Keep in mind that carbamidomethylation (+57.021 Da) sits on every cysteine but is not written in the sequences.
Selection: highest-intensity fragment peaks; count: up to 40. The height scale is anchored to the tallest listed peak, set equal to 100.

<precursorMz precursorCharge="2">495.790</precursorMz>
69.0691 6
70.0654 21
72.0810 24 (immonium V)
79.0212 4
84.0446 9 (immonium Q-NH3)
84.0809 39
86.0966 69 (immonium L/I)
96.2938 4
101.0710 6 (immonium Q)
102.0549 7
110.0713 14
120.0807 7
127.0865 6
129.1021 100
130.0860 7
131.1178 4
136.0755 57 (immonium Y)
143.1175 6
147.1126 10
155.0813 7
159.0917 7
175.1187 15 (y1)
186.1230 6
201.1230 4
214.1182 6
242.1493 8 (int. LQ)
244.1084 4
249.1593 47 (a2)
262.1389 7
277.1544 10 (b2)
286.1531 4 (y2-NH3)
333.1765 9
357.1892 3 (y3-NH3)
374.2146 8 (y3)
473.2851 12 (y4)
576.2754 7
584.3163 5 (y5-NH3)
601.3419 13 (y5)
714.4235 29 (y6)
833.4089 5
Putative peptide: YILQVAQR - secure
Mods: none; Formula: C45H75N13O12; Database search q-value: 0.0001; Protein: Uncharacterized electron transport protein YkgF (ykgF, P77536)

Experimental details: The material is from Escherichia coli. Enzymatic digestion was performed using trypsin. Measured on Q Exactive (HCD).